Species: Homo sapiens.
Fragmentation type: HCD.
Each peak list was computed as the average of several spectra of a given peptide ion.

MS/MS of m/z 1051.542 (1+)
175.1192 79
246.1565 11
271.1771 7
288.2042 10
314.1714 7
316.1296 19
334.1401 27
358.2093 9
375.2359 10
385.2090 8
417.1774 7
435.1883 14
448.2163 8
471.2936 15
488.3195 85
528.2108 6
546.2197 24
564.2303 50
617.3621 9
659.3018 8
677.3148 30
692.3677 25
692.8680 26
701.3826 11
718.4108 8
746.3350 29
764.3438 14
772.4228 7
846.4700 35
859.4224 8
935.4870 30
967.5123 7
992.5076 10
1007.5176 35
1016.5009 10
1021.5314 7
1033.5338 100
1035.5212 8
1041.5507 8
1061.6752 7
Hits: {"[Acetyl]-YQTELSLR": "99%"}
PTMs: acetylation on the N-terminus; Chemical formula: C46H74N12O16; Monoisotopic mass: 1050.5346 Da; Explained intensity: 68%; Backbone bonds with an ion: 7 of 7
Labelled peaks: 1033.5338 (precursor-H2O), 488.3195 (y_4), 175.1192 (y_1), 564.2303 (b_4), 846.4700 (y_7), 677.3148 (b_5), 746.3350 (b_6-H2O), 334.1401 (b_2), 546.2197 (b_4-H2O), 471.2936 (y_4-NH3), 764.3438 (b_6), 435.1883 (b_3), 701.3826 (y_6-NH3), 288.2042 (y_2), 375.2359 (y_3), 617.3621 (y_5), 859.4224 (b_7-H2O), 659.3018 (b_5-H2O), 718.4108 (y_6)